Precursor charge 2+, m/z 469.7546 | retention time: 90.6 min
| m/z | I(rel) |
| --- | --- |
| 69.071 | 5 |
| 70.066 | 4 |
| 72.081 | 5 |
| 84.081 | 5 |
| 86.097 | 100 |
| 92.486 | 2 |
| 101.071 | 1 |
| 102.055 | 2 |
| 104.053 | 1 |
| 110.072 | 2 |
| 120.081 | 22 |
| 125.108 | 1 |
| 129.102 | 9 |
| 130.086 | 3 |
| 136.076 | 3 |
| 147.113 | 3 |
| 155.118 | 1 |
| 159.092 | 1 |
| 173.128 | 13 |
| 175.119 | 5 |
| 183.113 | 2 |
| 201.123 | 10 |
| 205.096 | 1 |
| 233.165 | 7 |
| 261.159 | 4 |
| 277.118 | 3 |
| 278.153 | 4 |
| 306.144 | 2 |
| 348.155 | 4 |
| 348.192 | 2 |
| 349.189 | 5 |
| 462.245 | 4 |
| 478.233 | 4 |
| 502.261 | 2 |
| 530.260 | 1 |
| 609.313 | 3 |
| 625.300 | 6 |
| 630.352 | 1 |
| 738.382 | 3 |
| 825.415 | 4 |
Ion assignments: 84.081 is imm. K-NH3, 86.097 is imm. L/I, 102.055 is imm. E, 104.053 is imm. M, 120.081 is imm. F, 129.102 is y1-H2O, 130.086 is y1-NH3, 147.113 is y1, 173.128 is a2, 183.113 is b2-H2O, 201.123 is b2, 233.165 is int LF-CO, 261.159 is int LF, 277.118 is int FE, 278.153 is y2, 348.155 is int FEA, 348.192 is int SLF, 349.189 is y3, 478.233 is y4, 625.300 is y5, 738.382 is y6, 825.415 is y7
Possible peptides:
1. ISLFEAMK (prob. 0.99)
Modifications: none
Chemical formula: C43H71N9O12S
Theoretical neutral mass: 937.4943 Da
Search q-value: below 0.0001
Observed mass: 937.495 Da
Stretches of unproven order: none

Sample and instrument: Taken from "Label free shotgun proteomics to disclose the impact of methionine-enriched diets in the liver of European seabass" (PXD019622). The sample under study is from Dicentrarchus labrax. The sample: material: liver; time: 85 days of feeding. The proteins were cleaved with trypsin. The spectra were recorded on Q Exactive.